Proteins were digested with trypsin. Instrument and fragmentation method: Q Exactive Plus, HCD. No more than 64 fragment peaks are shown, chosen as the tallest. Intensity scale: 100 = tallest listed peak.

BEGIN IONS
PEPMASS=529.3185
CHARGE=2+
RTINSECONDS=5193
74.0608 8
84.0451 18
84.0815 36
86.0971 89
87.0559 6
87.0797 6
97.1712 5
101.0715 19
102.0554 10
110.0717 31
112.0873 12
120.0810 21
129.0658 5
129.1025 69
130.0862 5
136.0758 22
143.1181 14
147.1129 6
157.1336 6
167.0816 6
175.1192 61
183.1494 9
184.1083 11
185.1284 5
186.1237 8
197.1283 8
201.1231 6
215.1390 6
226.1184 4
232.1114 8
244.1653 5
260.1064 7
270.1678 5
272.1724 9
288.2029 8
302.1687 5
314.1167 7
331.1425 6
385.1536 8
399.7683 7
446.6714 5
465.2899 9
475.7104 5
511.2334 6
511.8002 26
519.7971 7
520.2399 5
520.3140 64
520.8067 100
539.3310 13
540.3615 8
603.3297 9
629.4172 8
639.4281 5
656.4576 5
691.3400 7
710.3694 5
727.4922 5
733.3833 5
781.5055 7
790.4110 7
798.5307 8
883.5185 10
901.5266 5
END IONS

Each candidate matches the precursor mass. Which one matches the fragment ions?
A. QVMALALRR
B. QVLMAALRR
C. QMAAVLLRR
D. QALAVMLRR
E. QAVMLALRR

Option C. b and y ions with a match: 3 for A, 3 for B, 9 for C, 3 for D and 3 for E.

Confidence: high, 99%
Peak annotations: 175.1192 y1; 656.4576 y5; 727.4922 y6; 798.5307 y7; 399.7683 y7²⁺; 465.2899 y8²⁺; 260.1064 b2; 331.1425 b3; 883.5185 b8; 540.3615 y4-NH3; 639.4281 y5-NH3; 781.5055 y7-NH3; 314.1167 b3-NH3; 385.1536 b4-NH3; 101.0715 a1; 232.1114 a2; 520.3140 prec-H2O²⁺; 520.8067 prec-NH3²⁺; 84.0451 imm Q-NH3; 86.0971 imm L/I; 112.0873 imm R-NH3